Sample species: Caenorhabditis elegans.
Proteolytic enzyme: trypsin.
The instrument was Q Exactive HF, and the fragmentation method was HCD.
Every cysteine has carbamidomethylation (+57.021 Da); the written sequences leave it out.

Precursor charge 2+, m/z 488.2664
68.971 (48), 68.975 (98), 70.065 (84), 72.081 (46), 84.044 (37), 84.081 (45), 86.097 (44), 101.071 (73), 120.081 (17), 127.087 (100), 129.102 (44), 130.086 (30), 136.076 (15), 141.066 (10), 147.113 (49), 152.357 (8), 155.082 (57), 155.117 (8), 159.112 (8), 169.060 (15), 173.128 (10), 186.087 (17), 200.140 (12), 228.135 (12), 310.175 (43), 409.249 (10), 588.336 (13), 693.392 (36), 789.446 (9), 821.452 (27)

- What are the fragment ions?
  70.065 (imm. P) | 72.081 (imm. V) | 84.044 (imm. Q-NH3) | 84.081 (imm. K-NH3) | 86.097 (imm. L/I) | 101.071 (imm. Q) | 127.087 (a2) | 129.102 (y1-H2O) | 130.086 (y1-NH3) | 136.076 (imm. Y) | 147.113 (y1) | 155.082 (b2) | 186.087 (int QG) | 200.140 (int NI-CO) | 228.135 (int NI) | 310.175 (y2) | 409.249 (y3) | 693.392 (y6) | 821.452 (y7)

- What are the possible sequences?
  GPQGNIVYK
Confidence: 0.99
Other possibilities: n/a